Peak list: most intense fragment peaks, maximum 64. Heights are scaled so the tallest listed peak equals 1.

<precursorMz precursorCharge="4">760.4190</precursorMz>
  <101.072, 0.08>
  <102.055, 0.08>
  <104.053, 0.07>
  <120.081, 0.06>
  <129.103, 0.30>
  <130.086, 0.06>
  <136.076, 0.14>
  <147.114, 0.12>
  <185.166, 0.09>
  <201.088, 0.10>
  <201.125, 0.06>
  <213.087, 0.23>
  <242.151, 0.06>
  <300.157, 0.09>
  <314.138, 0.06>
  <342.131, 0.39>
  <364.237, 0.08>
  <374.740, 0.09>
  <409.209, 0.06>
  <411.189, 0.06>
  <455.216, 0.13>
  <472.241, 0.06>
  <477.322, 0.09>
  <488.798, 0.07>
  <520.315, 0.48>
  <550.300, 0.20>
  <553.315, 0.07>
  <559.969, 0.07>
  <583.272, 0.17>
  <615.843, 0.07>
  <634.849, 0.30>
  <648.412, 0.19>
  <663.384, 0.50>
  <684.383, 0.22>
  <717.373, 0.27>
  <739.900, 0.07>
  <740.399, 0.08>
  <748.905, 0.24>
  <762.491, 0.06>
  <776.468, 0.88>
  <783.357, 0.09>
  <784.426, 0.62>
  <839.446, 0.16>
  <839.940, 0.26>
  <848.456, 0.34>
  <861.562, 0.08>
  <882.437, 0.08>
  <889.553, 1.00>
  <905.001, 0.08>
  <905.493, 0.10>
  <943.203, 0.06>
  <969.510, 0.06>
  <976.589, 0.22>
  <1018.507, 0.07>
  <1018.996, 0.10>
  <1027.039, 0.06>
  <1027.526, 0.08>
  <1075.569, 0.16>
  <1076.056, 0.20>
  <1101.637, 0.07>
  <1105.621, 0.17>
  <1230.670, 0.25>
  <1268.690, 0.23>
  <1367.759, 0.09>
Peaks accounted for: y1 +K = 147.11; y4 +PYL = 520.32; y5 +K = 648.41; y8 +SQI = 976.59; y8^2+ = 488.80; y9 +E = 1105.62; y9^2+ = 553.32; y10 +Y = 1268.69; y10^2+ = 634.85; y11 +V = 1367.76; y11^2+ = 684.38; y12^2+ +E = 748.91; y13^2+ +A = 784.43; y14^2+ +Q = 848.46; y15^2+ +L = 905.00; y16^2+ +E = 969.51; y17^2+ +D = 1027.04; y18^3+ +P = 717.37; b3 +ADI = 300.16; b5 +IH = 550.30; b6 +I = 663.38; b7 +L = 776.47; b8 +I = 889.55; b10 +PD = 1101.64; b11 +E = 1230.67; b11^2+ = 615.84; b19^2+ = 1075.57; y1-18 = 129.10; y1-17 = 130.09; y12-18^2+ = 739.90; y12-17^2+ = 740.40; y14-18^2+ = 839.45; y14-17^2+ = 839.94; y17-17^2+ = 1018.51; a8 = 861.56; int AE = 201.09; int PD = 213.09; int LQ = 242.15; int PDE = 342.13; int IIH = 364.24; int IPDE = 455.22; int IIHI = 477.32; int PDELQ = 583.27; Q immonium = 101.07; E immonium = 102.06; Y immonium = 136.08
ID: ADIIHILIPDELQAEVYESQIKPYLK
Assignment confidence: 99%
Other candidates: none
Chemical formula: C141H224N32O42
Mass error: +3.1 ppm
Explained intensity: 87%
Cleavages seen: 19 of 25
Species: Methanococcus maripaludis

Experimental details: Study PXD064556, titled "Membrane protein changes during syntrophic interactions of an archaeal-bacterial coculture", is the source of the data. Species listed for the study: Nitratidesulfovibrio vulgaris str. Hildenborough and Methanococcus maripaludis S2. The sample: treatment: monoculture; material: whole cells; medium: CCMA medium, anaerobic, 37 °C; time: stationary phase. The peptides result from digestion with trypsin. Spectra were recorded on Orbitrap Exploris 480 using HCD fragmentation.